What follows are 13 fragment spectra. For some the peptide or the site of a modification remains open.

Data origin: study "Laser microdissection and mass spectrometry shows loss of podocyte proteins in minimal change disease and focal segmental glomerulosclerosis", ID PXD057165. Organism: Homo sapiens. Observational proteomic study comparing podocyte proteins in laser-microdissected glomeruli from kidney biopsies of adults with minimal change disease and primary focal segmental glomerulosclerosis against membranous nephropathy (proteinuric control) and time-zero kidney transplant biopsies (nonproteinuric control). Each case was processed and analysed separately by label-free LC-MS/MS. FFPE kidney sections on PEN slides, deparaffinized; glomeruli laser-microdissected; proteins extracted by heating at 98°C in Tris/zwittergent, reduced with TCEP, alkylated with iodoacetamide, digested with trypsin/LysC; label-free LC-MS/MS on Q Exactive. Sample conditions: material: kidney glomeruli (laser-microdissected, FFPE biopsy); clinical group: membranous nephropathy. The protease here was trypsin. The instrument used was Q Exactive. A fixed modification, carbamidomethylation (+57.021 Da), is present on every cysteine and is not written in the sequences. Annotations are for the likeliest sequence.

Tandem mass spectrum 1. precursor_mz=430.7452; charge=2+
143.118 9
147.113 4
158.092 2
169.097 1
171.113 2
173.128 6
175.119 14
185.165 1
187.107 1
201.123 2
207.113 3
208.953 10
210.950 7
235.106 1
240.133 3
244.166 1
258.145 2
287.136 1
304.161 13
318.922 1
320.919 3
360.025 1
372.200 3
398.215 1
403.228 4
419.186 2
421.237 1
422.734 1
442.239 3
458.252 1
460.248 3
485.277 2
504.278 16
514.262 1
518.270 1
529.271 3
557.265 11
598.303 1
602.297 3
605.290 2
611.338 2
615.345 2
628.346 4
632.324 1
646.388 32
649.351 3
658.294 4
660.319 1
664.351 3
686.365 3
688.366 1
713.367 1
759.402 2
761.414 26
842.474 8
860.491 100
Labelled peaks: 175.119 y1; 304.161 y2; 403.228 y3; 504.278 y4; 646.388 y5; 761.414 y6; 686.365 b6; 158.092 y1-NH3; 287.136 y2-NH3; 372.200 y6-H2O++; 187.107 a2
Best candidate: VDK(+14.02)TVER [0.90]

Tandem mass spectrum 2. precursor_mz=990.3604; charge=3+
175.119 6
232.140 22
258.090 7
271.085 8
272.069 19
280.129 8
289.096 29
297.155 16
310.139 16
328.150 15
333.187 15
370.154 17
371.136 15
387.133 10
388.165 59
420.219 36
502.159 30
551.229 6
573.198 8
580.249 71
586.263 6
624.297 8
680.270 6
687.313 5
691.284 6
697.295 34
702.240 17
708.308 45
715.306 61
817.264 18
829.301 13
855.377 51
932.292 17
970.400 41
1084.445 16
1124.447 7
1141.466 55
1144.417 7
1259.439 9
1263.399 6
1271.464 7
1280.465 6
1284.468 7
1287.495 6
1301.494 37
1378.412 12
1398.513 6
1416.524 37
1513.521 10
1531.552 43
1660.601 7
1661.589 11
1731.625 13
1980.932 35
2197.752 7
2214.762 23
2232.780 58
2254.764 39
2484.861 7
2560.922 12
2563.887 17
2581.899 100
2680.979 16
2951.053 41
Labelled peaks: 175.119 y1; 232.140 y2; 333.187 y3; 420.219 y4; 580.249 y5; 708.308 y6; 855.377 y7; 970.400 y8; 1084.445 y9; 1141.466 y10; 1301.494 y11; 1416.524 y12; 1531.552 y13; 1660.601 y14; 1731.625 y15; 2232.780 y19; 2484.861 y21; 2581.899 y22; 2680.979 y23; 289.096 b2; 388.165 b3; 586.263 b5; 691.284 y6-NH3; 1124.447 y10-NH3; 1284.468 y11-NH3; 1398.513 y12-H2O; 2214.762 y19-H2O; 2563.887 y22-H2O; 271.085 b2-H2O; 272.069 b2-NH3; 370.154 b3-H2O; 371.136 b3-NH3; 258.090 PC internal; 387.133 PCE internal; 502.159 PCED internal; 573.198 PCEDA internal; 702.240 PCEDAE internal
Best candidate: QCVPTEPCEDAEDDCGNDFQCSTGR plus a sodium ion in place of a proton (+21.982 Da), site not determined [0.90]

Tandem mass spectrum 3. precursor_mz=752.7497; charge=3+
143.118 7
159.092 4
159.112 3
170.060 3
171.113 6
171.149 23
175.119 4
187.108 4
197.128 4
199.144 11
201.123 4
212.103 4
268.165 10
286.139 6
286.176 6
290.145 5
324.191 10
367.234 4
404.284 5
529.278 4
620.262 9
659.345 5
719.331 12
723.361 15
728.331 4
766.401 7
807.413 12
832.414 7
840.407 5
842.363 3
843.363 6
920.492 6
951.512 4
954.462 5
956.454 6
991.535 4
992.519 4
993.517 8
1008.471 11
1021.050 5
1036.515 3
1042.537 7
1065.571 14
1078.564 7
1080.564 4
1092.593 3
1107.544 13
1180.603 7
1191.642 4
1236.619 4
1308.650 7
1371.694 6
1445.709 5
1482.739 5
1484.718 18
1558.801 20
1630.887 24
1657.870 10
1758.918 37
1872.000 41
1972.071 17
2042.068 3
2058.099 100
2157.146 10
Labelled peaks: 324.191 y2; 766.401 y6; 1065.571 y8; 1180.603 y9; 1308.650 y10; 1445.709 y11; 723.361 y11++; 1558.801 y12; 1657.870 y13; 1758.918 y14; 1872.000 y15; 2058.099 y17; 199.144 b2; 286.176 b3; 143.118 y1-H2O; 1021.050 y17-NH3++; 268.165 b3-H2O; 367.234 b4-H2O; 171.149 a2; 159.112 VS-CO internal; 187.108 VS internal; 201.123 TV internal; 159.092 imm. W
Best candidate: VVSVLTVLHQDWLNGK(+14.02)EYK(+14.02) [0.75]; or VVSVLTVLHQDWLNGKE(+14.02)YK(+14.02) [0.15]
Same sequence; the site is what is uncertain.

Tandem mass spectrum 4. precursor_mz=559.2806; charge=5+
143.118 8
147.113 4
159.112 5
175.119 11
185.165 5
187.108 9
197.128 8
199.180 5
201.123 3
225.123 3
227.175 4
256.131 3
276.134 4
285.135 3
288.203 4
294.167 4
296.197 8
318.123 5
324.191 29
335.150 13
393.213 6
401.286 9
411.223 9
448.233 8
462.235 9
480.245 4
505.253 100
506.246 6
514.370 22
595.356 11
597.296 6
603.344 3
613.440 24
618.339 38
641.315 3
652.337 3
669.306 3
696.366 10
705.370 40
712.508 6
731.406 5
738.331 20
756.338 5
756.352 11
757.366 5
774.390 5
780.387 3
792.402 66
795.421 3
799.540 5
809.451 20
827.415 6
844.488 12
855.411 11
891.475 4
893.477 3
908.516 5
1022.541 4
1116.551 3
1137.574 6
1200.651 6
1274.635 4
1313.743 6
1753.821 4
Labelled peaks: none
Best candidate: no reliable match

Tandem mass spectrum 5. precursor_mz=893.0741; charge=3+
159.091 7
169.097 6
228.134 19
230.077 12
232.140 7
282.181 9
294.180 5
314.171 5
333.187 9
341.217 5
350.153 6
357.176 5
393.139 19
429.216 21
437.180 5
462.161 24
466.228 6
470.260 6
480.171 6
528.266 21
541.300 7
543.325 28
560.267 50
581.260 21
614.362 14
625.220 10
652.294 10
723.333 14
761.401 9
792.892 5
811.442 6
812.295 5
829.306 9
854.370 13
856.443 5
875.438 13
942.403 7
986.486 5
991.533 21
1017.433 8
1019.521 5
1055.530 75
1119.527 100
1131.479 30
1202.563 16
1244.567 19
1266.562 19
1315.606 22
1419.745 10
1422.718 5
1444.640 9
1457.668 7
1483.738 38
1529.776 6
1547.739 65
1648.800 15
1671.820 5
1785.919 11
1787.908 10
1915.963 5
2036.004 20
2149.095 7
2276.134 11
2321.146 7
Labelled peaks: none
Best candidate: no confident match

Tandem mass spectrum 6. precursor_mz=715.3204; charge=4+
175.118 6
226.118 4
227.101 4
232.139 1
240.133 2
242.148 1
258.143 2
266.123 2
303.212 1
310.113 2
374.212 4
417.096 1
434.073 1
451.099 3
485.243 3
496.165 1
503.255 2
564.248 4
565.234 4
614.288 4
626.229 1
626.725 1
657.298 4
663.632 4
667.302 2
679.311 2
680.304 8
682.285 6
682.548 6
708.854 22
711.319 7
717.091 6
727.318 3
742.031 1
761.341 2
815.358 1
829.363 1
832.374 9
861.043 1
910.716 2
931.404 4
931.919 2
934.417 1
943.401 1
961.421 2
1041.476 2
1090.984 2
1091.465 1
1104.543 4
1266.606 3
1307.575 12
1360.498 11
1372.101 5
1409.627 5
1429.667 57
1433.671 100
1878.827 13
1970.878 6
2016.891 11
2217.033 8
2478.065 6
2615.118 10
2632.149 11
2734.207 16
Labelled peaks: 679.311 y6; 910.716 y24+++; 258.143 b2; 1041.476 b9; 1307.575 b11; 2016.891 b18; 727.318 b19+++; 2478.065 b22; 2615.118 b23; 1372.101 b24++; 226.118 y2-H2O; 227.101 y2-NH3; 564.248 y5-H2O; 565.234 y5-NH3; 961.421 y8-H2O; 240.133 b2-H2O; 931.404 b17-H2O++
Best candidate: KEEDSHTTLHETPTTGN(+0.98)HYPSNHQP [0.65]; or KEEDSHTTLHETPTTGNHYPSN(+0.98)HQP [0.05]; or something else [0.30]
Same sequence; the site is what is uncertain.

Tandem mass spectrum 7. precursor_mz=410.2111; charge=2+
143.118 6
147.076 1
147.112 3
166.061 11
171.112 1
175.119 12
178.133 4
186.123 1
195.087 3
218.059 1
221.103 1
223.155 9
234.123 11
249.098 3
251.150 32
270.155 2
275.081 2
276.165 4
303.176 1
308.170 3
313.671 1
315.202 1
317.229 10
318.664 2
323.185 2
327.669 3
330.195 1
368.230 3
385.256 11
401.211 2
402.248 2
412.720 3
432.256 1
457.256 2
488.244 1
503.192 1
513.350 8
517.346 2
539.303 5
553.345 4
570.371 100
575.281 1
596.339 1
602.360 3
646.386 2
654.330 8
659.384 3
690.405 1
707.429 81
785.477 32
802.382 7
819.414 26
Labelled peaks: 175.119 y1; 317.229 y2; 432.256 y3; 602.360 y5; 659.384 y6; 330.195 y6++; 218.059 b2; 275.081 b3; 503.192 b5; 819.414 p
Best candidate: CGGIDK(+14.02)R [0.40]; or something else [0.60]

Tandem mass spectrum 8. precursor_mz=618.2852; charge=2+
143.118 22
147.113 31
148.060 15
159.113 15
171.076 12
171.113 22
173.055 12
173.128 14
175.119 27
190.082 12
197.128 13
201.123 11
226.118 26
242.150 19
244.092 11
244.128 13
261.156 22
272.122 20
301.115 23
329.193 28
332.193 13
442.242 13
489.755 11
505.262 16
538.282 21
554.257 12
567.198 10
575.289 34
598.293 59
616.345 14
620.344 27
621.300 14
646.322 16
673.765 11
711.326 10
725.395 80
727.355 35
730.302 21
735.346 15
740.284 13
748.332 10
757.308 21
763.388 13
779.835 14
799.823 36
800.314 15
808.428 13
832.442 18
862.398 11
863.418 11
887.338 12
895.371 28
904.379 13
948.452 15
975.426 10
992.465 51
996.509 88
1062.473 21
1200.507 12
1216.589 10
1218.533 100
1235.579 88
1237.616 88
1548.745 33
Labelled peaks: none
Best candidate: unknown

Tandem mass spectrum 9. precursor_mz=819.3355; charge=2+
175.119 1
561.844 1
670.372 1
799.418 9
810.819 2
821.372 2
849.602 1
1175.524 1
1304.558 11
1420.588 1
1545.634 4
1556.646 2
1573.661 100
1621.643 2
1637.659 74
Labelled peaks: 175.119 y1; 670.372 y6; 799.418 y7; 1175.524 y10; 1304.558 y11; 810.819 p-NH3++; 1637.659 p
Best candidate: AM(+15.99)DECTDEGGRPQR [0.90]

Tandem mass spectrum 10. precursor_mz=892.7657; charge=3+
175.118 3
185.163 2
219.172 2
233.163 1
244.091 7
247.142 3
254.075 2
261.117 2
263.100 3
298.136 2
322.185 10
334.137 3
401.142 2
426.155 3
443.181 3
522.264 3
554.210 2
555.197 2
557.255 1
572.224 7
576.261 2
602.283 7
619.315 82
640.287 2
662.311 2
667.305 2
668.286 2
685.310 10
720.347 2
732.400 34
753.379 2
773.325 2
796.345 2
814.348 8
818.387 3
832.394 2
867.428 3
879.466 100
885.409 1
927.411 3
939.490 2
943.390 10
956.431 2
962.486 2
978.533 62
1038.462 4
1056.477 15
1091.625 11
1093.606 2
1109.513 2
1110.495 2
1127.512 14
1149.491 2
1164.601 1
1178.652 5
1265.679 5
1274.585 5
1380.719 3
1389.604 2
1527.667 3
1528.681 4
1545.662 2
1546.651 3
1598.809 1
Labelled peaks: none
Best candidate: unidentified

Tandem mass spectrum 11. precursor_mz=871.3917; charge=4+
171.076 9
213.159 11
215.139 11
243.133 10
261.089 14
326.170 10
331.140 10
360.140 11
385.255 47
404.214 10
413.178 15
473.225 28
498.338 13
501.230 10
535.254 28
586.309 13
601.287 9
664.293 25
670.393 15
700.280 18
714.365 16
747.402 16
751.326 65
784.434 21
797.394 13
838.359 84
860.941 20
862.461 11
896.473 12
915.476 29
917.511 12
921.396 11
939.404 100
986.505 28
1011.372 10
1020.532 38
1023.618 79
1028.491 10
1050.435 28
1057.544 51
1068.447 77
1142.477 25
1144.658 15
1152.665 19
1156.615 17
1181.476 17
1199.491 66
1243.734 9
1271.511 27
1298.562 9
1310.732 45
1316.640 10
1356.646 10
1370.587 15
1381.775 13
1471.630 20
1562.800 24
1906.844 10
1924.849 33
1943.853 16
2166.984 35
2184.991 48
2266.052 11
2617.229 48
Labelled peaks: 404.214 y3; 535.254 y4; 664.293 y5; 751.326 y6; 838.359 y7; 939.404 y8; 1068.447 y9; 1199.491 y10; 1298.562 y11; 215.139 b2; 473.225 b4; 586.309 b5; 714.365 b6; 921.396 b16++; 1028.491 b18++; 2184.991 b19; 1050.435 y9-H2O; 1181.476 y10-H2O; 326.170 b3-H2O; 797.394 b7-H2O; 896.473 b8-H2O; 1924.849 b17-H2O; 2166.984 b19-H2O; 2266.052 b20-H2O; 243.133 EL internal; 261.089 ME internal; 360.140 TEE internal
Best candidate: LTEELQTVEN(+0.98)GYHDNPTLEVMETSSEMQEK [0.65]; or LTEELQTVENGYHDN(+0.98)PTLEVMETSSEMQEK [0.15]; or something else [0.20]
Same sequence; the site is what is uncertain.

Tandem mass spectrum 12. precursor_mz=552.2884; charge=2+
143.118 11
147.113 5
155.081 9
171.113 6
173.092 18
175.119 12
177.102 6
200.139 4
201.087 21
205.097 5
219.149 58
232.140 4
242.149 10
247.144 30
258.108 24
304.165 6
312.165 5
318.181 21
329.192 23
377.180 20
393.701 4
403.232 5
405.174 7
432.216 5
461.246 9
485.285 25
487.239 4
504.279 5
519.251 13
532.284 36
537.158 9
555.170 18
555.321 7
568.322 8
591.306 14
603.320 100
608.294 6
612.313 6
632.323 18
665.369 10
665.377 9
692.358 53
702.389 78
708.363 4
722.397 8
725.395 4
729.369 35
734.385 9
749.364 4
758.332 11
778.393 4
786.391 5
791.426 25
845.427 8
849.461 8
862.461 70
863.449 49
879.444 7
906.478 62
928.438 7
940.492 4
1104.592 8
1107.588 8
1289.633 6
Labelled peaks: 175.119 y1; 304.165 y2; 432.216 y3; 845.427 y6; 928.438 b7
Best candidate: KEWINQER with an M+1 precursor [0.25]; or LQETLSAADR [0.05]; or something else [0.70]
The fragments do not clearly separate these candidates.

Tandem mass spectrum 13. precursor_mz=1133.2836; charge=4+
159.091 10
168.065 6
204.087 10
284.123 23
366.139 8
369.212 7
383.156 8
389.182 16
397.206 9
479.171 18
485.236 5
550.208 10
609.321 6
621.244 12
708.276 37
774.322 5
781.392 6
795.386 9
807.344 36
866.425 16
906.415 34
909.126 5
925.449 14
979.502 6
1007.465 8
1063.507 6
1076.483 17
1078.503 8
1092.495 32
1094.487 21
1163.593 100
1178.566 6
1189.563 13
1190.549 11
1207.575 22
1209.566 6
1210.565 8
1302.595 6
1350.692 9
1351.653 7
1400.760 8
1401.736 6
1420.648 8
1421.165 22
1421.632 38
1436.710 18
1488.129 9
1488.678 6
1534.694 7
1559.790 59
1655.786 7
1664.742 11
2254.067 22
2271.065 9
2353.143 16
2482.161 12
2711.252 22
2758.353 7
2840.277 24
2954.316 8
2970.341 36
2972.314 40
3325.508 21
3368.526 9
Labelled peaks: 609.321 y5; 795.386 y7; 866.425 y8; 979.502 y9; 1163.593 y11; 1559.790 y15; 2254.067 b18; 2353.143 b19; 2482.161 b20; 2711.252 b22; 2840.277 b23; 1420.648 b23++; 1534.694 b25++; 2954.316 b24-NH3; 284.123 PAD internal; 369.212 PSLA internal; 397.206 PADL internal
Best candidate: LK(+27.99)ECCEKPLLEKSHCIAEVENDEMPADLPSLAADFVESK [0.10]; or LKECCEKPLLEK(+27.99)SHCIAEVENDEMPADLPSLAADFVESK [0.10]; or (+27.99)-LKECCEKPLLEKSHCIAEVENDEMPADLPSLAADFVESK [0.10]; or something else [0.70]
Same sequence; the site is what is uncertain.